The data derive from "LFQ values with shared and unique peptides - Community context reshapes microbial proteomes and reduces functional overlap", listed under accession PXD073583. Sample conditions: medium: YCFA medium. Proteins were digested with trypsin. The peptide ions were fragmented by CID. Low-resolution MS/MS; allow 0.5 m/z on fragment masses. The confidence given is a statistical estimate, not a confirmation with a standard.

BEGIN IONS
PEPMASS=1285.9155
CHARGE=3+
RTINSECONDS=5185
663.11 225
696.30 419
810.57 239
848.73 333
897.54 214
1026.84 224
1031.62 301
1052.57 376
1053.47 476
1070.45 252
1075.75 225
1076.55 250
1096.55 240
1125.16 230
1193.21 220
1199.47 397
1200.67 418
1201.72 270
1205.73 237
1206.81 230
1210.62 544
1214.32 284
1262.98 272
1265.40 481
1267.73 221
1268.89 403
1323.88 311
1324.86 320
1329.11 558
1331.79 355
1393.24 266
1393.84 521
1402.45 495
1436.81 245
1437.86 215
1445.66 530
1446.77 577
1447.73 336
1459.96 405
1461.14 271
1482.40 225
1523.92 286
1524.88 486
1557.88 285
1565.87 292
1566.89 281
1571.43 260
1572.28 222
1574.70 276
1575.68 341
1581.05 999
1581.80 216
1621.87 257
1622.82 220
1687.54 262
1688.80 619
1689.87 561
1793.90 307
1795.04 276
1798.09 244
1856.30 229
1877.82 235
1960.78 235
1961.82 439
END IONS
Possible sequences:
1) TALESHEDLVDLLEEVTGTDLEDMFDQITDSMDK via the M+1 peak	0.75
2) TALESHEDLVDLLEEVTGTDLEDMFDQ(deam)ITDSMDK	0.10
A deamidated peptide is hard to tell from a heavier isotope of the unmodified one.
Precursor neutral mass: 3854.725 Da (M+1 peak)
Interpreted peaks, assuming the first: 696.30 = y6 | 897.54 = b16(2+) | 1031.62 = y18(2+) | 1052.57 = y9 | 1075.75 = b20-H2O(2+) | 1199.47 = y10 | 1205.73 = b22(2+) | 1210.62 = b11 | 1262.98 = b23(2+) | 1393.24 = b25-H2O(2+) | 1402.45 = b25(2+) | 1436.81 = b13 | 1437.86 = b13 isotope | 1445.66 = y12 | 1446.77 = y12 isotope | 1459.96 = b26(2+) | 1523.92 = b27(2+) | 1565.87 = b14 | 1566.89 = b14 isotope | 1571.43 = b28-H2O(2+) | 1574.70 = y13 | 1621.87 = b29-H2O(2+) | 1687.54 = y14 | 1793.90 = b16 | 1795.04 = b16 isotope | 1877.82 = y33(2+) | 1960.78 = y17